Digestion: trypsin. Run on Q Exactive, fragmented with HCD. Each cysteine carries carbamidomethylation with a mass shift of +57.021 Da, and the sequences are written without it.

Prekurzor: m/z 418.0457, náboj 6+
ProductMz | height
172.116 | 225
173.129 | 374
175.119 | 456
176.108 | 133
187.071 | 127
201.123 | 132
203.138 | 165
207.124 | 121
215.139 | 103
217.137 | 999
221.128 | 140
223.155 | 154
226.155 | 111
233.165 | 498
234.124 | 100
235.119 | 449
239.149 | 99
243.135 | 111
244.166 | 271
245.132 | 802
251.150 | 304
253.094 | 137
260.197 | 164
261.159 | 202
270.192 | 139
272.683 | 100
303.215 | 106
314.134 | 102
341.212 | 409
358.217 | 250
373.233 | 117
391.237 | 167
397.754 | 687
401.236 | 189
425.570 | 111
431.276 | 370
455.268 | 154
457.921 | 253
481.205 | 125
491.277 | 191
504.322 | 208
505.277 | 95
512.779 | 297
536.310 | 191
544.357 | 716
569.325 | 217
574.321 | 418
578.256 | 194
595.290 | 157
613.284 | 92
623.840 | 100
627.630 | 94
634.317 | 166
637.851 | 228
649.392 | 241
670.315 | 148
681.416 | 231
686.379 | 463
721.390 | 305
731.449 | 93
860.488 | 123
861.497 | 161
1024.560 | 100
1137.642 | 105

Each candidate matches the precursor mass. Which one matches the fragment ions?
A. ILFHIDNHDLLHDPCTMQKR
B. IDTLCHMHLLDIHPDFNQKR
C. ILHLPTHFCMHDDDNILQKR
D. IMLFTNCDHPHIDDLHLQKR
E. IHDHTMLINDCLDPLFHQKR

D. Matches (b and y ions) = 3 for A, 4 for B, 6 for C, 20 for D and 4 for E.

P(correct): 99%
Assignments: 175.119 y1, 207.124 int(HP-CO), 217.137 a2, 223.155 int(HI-CO), 233.165 int(LF-CO), 235.119 int(HP), 245.132 b2, 251.150 int(HI), 253.094 int(DH), 261.159 int(LF), 272.683 y4(2+), 303.215 y2, 341.212 y5(2+), 358.217 b3, 397.754 y6(2+), 425.570 y10(3+), 431.276 y3, 455.268 y7(2+), 457.921 y11(3+), 481.205 int(HIDD), 512.779 y8(2+), 544.357 y4, 569.325 y9(2+), 578.256 int(PHIDD), 595.290 y14(3+), 637.851 y10(2+), 681.416 y5, 686.379 y11(2+), 1024.560 y8, 1137.642 y9